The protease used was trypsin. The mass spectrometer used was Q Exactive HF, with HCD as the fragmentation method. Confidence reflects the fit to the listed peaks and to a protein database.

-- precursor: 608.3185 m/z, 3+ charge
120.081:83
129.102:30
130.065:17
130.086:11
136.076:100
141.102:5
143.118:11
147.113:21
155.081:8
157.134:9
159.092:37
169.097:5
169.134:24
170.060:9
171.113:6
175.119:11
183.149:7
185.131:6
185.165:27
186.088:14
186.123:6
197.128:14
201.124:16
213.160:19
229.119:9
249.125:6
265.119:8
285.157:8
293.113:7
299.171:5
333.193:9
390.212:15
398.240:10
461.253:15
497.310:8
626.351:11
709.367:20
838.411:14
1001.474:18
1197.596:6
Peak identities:
120.081: Imm-F
129.102: y1-H2O
130.086: y1-NH3
136.076: Imm-Y
147.113: y1
157.134: internal LA-CO
159.092: Imm-W
169.134: internal PV-CO
185.131: internal LA
185.165: a2
186.088: internal AN
197.128: internal PV
201.124: internal VE-CO
213.160: b2
229.119: internal VE
249.125: internal TF
265.119: internal YE-CO
285.157: internal ANV
293.113: internal YE
299.171: internal LAN
333.193: y2
390.212: y3
398.240: b4
461.253: y4
497.310: b5
626.351: b6
709.367: y6
838.411: y7
1001.474: y8
1197.596: y10
Proposed sequence: VLANVEPVYETFAGWK
Probability: 99%
Also possible: nothing close
Chemical formula: C87H127N19O24
Theoretical neutral mass: 1821.9301 Da
Precursor error: +1.9 ppm
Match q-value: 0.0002
Precursor neutral mass: 1821.934 Da